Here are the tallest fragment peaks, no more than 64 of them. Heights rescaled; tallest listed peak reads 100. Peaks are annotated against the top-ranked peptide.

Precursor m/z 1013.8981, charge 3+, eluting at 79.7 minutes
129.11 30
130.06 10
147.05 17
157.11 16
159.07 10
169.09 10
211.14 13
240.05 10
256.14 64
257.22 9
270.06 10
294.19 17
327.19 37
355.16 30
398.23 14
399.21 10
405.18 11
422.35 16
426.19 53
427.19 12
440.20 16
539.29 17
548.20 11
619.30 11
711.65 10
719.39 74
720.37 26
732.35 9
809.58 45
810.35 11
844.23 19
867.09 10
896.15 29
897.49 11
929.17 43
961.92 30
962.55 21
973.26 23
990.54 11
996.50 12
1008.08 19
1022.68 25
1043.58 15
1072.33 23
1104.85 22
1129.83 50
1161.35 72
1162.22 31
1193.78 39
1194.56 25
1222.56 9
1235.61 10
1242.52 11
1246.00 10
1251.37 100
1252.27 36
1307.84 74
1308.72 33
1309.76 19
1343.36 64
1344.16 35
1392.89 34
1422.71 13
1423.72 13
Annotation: nothing assigned
Sequence: not identified

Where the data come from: The digestion used trypsin. Tandem mass spectra were obtained on Orbitrap Fusion by means of HCD fragmentation. The fragment scans are low resolution (about ±0.5 m/z).